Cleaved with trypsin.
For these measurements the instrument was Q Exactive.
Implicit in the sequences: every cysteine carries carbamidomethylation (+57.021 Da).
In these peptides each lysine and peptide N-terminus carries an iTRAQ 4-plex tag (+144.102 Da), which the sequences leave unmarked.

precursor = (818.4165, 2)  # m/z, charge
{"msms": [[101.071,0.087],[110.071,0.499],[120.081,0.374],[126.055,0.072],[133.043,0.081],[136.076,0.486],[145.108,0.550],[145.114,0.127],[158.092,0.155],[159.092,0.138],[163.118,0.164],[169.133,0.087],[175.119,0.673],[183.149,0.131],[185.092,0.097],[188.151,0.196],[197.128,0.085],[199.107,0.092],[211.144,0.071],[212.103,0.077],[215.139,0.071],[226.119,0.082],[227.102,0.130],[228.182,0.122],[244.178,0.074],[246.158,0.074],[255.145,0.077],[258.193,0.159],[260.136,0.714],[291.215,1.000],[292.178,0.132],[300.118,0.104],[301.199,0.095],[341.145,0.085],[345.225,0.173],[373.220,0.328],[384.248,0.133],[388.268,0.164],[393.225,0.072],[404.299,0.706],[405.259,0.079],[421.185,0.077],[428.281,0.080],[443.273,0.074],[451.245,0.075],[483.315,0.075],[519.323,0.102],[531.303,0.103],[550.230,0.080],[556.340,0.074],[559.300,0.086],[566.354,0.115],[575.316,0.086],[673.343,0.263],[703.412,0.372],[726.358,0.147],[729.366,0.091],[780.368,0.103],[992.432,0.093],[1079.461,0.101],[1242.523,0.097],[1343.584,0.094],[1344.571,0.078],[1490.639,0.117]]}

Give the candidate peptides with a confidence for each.
DIWNMEPSDLK - secure, 99%

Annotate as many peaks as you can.
* 145.108 = intact tag
* 159.092 = W immonium
* 260.136 = b(1)
* 291.215 = y(1)
* 300.118 = PSD internal
* 345.225 = a(2)
* 373.220 = b(2)
* 404.299 = y(2)
* 519.323 = y(3)
* 531.303 = a(3)
* 559.300 = b(3)
* 673.343 = b(4)
* 703.412 = y(5)

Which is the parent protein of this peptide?
Glycogen phosphorylase, liver form (Pygl, Q9ET01), residues 824 to 834.

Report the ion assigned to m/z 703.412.
mz=703.412; ion=y(5); description=the last 5 residues (PSDLK), charge 1+